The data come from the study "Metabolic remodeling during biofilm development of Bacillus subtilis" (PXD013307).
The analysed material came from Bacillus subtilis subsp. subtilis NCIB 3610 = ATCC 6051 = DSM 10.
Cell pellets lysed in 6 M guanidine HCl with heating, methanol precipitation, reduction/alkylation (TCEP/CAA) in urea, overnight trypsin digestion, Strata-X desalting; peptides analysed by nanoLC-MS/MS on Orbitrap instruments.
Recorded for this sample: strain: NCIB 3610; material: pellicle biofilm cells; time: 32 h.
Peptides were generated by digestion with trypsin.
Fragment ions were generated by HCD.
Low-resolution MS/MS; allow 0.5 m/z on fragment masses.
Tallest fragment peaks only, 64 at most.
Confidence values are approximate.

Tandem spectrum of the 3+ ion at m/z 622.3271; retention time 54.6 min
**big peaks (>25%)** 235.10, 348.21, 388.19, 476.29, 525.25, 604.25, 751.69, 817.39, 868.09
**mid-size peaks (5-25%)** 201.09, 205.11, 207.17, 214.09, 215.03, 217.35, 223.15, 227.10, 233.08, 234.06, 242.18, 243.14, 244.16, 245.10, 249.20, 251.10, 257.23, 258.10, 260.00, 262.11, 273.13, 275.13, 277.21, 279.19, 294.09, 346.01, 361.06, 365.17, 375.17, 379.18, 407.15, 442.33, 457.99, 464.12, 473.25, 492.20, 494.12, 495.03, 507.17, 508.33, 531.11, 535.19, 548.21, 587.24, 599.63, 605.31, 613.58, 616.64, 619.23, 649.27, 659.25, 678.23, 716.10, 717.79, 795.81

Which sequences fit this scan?
MTMANSLELRVPFLDK
Probability: 0.99

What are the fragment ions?
205.11 (a2); 215.03 (b2-18); 233.08 (b2); 244.16 (y2-18); 262.11 (y2); 375.17 (y3); 407.15 (a4); 494.12 (y8^2); 616.64 (parent-18^3); 619.23 (y5); 716.10 (y12^2); 751.69 (y13^2); 817.39 (y14^2)

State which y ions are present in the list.
y2, y3, y5, y8, y12, y13 and y14.

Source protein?
Asparagine synthetase [glutamine-hydrolyzing] 1 (asnB, P54420), residues 488 to 503.

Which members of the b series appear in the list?
b2.

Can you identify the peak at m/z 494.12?
It is y8^2 at m/z 494.12: the last 8 residues (LRVPFLDK), charge 2+.